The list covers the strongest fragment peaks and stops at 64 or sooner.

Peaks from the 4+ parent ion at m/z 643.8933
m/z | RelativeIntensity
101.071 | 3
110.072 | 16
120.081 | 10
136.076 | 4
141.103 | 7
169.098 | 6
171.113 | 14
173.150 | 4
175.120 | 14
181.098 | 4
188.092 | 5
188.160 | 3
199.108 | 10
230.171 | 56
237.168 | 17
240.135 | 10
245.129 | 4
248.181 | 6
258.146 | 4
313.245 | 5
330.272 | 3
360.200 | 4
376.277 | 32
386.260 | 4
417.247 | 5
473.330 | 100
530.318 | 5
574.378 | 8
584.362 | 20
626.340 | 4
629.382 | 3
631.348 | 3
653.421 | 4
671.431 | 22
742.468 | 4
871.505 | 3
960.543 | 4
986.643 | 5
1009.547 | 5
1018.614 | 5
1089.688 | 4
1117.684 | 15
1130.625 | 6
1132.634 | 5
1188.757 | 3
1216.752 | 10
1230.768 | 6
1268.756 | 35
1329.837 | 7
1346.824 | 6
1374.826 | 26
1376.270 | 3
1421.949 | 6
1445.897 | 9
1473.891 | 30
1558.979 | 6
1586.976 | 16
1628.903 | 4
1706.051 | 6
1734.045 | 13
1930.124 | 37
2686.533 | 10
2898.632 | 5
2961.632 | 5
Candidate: GTVVMK[+229.1629]DGK[+229.1629]VIFPAPTPK[+229.1629]
Assignment confidence: 99%
Calculated mass: 2571.5431 Da
Mass error: +0.4 ppm
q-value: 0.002
Species: Homo sapiens
Order not shown by the fragments: G1-V3, V4-D7, G8-K9
Peak identities: 376.277 = y1; 473.330 = y2; 237.168 = y2²⁺; 574.378 = y3; 671.431 = y4; 742.468 = y5; 258.146 = b3; 960.543 = b7; 1374.826 = b9; 1473.891 = b10; 1586.976 = b11; 1734.045 = b12; 653.421 = y4-H2O; 240.135 = b3-H2O; 1346.824 = a9; 1445.897 = a10; 1558.979 = a11; 1706.051 = a12; 141.103 = int(PA-CO); 169.098 = int(PA); 171.113 = int(PT-CO); 181.098 = int(PT-H2O); 199.108 = int(PT); 245.129 = int(FP); 530.318 = int(K[+229.1629]DG); 629.382 = int(DGK[+229.1629]V); 120.081 = Imm-F; 230.171 = tag ion

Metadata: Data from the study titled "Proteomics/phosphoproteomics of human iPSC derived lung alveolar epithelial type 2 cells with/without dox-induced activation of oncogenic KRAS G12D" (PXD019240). Organism of origin: Homo sapiens. Digestion enzyme: trypsin. Note that the instrument was Q Exactive HF-X. Where isotope peaks gave a fragment's charge, it was converted to its singly charged m/z.